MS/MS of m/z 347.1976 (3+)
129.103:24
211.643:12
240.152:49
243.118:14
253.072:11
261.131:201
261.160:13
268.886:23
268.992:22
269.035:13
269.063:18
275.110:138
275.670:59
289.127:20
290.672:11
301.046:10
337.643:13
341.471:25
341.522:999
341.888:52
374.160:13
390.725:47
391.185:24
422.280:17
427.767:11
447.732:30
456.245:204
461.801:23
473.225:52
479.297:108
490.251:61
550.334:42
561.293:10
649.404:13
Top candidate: KMMVAGFKK
Conf.: 99%
Formula: C47H82N12O10S2 | Calculated mass: 1038.5718 Da | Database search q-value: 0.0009 | From protein: Heterogeneous nuclear ribonucleoprotein U (HNRNPU, Q00839) | Residues: 536-544 | Taxon: Homo sapiens | Order taken from the database: F7-K9
Explained peaks:
341.52,parent-NH3+++
456.25,y8++
479.30,y4+
490.25,b4+
275.67,y5++
473.23,b4-NH3+
240.15,y4++
390.73,y7++
550.33,y5+
447.73,y8-NH3++
391.19,b3+
129.10,y1-H2O+
422.28,y3+
243.12,b2-NH3+
374.16,b3-NH3+
649.40,y6+
211.64,y3++
561.29,b5+

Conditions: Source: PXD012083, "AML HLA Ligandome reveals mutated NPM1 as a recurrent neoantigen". The sample was taken from Homo sapiens. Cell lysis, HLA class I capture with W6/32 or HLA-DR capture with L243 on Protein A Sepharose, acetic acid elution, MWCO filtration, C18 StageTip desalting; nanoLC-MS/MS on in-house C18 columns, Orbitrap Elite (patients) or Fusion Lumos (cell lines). Sample details: material: peripheral blood mononuclear cells; clinical group: acute myeloid leukemia; extract: HLA-bound peptides (immunoprecipitation). The peptides were not produced by a protease digestion step. Fragmentation was done with CID.